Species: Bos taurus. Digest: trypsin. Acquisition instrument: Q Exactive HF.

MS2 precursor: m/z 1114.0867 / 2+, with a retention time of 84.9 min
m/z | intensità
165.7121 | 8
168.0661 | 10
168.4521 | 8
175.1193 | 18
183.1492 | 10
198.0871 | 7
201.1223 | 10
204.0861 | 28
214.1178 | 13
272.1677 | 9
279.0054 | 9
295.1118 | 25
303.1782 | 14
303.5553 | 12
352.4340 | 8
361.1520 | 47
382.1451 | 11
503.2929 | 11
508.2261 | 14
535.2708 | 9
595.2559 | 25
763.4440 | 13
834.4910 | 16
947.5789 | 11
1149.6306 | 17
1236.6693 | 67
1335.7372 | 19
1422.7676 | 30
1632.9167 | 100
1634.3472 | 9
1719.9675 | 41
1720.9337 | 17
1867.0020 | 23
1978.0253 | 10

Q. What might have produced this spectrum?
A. NVM[Oxidation]FSPLSVSMALAFLSLGAR [secure, 99%]

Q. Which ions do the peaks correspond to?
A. y1+ (175.1193); int. LS (201.1223); b2+ (214.1178); int. M[Oxidation]F (295.1118); y3+ (303.1782); b3+ (361.1520); int. M[Oxidation]FS (382.1451); y5+ (503.2929); b4+ (508.2261); b5+ (595.2559); y7+ (763.4440); y8+ (834.4910); y9+ (947.5789); y11+ (1149.6306); y12+ (1236.6693); y13+ (1335.7372); y14+ (1422.7676); y16+ (1632.9167); y17+ (1719.9675); y18+ (1867.0020)

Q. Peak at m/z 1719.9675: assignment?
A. At m/z 1719.9675 the ion is y17+, which denotes the last 17 residues (SPLSVSMALAFLSLGAR), charge 1+.

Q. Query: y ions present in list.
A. y1, y3, y5, y7, y8, y9, y11, y12, y13, y14, y16, y17 and y18.

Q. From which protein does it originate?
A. Serpin A3-3 (SERPINA3-3, Q3ZEJ6), residues 66 to 86 (not unique: other genes encoding it, 2).

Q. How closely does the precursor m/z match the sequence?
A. Theoretical m/z 1114.0843; mass error +2.1 ppm.